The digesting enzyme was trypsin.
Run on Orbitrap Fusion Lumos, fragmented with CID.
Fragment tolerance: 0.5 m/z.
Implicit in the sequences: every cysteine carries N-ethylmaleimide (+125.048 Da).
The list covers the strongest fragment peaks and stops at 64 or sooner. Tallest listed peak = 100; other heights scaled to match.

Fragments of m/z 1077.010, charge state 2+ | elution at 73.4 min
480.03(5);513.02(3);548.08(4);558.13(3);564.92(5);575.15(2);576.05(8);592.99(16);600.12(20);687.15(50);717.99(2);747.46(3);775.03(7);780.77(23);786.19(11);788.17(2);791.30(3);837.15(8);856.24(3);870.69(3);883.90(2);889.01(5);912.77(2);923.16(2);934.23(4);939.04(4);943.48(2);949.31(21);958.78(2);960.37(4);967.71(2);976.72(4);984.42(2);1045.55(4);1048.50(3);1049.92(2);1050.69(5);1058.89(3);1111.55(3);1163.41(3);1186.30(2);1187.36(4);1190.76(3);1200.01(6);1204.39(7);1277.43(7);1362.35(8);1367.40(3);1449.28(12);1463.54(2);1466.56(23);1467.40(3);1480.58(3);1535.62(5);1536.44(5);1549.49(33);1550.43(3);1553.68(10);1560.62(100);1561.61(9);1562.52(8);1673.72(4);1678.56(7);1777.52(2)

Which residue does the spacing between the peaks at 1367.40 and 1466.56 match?
The gap comes to 99.16. The residue that fits is valine (V), residue mass 99.07.

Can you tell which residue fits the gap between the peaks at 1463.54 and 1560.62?
Gap: 97.08 | Match: proline (P) | Residue mass: 97.05

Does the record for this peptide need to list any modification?
No reportable modification.

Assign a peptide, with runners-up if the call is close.
* SDNYLPGENDVYVSPSQIR	99%

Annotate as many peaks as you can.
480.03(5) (b4);513.02(3) (?);548.08(4) (?);558.13(3) (?);564.92(5) (?);575.15(2) (b5-H2O);576.05(8) (b5-NH3);592.99(16) (b5);600.12(20) (y5);687.15(50) (y6);717.99(2) (?);747.46(3) (?);775.03(7) (?);780.77(23) (y14^2+);786.19(11) (y7);788.17(2) (?);791.30(3) (?);837.15(8) (?);856.24(3) (?);870.69(3) (?);883.90(2) (?);889.01(5) (?);912.77(2) (?);923.16(2) (?);934.23(4) (?);939.04(4) (?);943.48(2) (?);949.31(21) (y8);958.78(2) (?);960.37(4) (?);967.71(2) (?);976.72(4) (?);984.42(2) (?);1045.55(4) (?);1048.50(3) (y9);1049.92(2) (?);1050.69(5) (?);1058.89(3) (?);1111.55(3) (?);1163.41(3) (y10);1186.30(2) (b11-H2O);1187.36(4) (b11-NH3);1190.76(3) (?);1200.01(6) (?);1204.39(7) (b11);1277.43(7) (y11);1362.35(8) (?);1367.40(3) (b12);1449.28(12) (b13-NH3);1463.54(2) (y13);1466.56(23) (b13);1467.40(3) (b13 13C);1480.58(3) (?);1535.62(5) (b14-H2O);1536.44(5) (b14-NH3);1549.49(33) (?);1550.43(3) (?);1553.68(10) (b14);1560.62(100) (y14);1561.61(9) (y14 13C);1562.52(8) (?);1673.72(4) (y15);1678.56(7) (?);1777.52(2) (?)

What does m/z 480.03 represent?
The ion b4 gives the peak at m/z 480.03; it corresponds to the first 4 residues (SDNY), charge 1+.

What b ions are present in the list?
b4, b5, b11, b12, b13 and b14.

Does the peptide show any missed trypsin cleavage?
No, none.